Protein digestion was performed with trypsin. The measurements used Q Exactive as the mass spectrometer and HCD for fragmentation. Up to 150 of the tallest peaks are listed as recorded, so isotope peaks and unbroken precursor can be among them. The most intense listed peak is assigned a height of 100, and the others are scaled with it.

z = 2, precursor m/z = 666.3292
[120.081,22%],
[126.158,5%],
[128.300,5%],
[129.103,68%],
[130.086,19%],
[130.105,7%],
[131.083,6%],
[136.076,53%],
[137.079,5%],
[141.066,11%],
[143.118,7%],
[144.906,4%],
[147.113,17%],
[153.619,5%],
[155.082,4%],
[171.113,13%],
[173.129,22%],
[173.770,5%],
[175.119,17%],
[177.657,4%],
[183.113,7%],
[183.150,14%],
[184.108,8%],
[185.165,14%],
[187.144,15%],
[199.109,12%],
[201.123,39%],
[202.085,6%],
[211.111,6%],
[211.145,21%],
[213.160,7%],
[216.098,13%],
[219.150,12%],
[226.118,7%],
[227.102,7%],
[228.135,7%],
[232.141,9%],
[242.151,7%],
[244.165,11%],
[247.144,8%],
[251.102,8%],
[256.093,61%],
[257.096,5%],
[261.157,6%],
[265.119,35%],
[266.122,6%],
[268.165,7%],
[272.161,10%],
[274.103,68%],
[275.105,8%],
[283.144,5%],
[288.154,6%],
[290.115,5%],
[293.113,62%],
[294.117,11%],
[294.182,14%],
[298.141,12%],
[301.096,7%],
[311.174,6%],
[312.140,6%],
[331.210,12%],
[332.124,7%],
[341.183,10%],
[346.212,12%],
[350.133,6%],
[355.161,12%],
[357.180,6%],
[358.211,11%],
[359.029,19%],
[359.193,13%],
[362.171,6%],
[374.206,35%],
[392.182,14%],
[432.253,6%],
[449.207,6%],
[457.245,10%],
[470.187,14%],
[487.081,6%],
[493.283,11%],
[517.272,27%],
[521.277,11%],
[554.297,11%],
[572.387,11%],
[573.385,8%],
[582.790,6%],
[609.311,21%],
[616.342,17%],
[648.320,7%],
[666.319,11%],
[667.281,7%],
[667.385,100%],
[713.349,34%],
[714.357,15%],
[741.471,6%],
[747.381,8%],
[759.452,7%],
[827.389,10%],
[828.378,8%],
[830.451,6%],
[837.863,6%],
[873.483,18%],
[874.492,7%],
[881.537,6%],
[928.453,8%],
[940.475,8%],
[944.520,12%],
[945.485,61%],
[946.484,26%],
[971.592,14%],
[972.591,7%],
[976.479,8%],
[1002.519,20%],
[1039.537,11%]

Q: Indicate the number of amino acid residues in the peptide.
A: The peptide has 11 residues.

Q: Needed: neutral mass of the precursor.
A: The value is 1330.644 Da, the product of (m/z − 1.00728) and 2.

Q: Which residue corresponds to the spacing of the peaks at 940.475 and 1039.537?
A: Peak-to-peak difference 99.062; matches valine (V), residue mass 99.068.

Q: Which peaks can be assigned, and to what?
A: 129.10 -> y1-H2O | 293.11 -> b2 | 136.08 -> imm Y | 265.12 -> a2 | 713.35 -> y6 | 130.09 -> y1-NH3 | 147.11 -> y1 | 714.36 -> y6 iso1 | 470.19 -> internal NPEE | 392.18 -> b3 | 1039.54 -> y9 | 358.21 -> y3 | 244.17 -> y2 | 294.12 -> b2 iso1 | 341.18 -> y3-NH3 | 827.39 -> y7 | 940.48 -> y8 | 828.38 -> b7-NH3 | 130.11 -> y1-H2O iso1 | 266.12 -> a2 iso1 | 357.18 -> y6++ | 137.08 -> imm Y iso1

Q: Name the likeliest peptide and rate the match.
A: YEVLNPEENPK
Match confidence: very strong, 99%
Lower-ranked matches: none found

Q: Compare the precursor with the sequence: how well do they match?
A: The computed m/z is 666.3275; the error is therefore +2.5 ppm.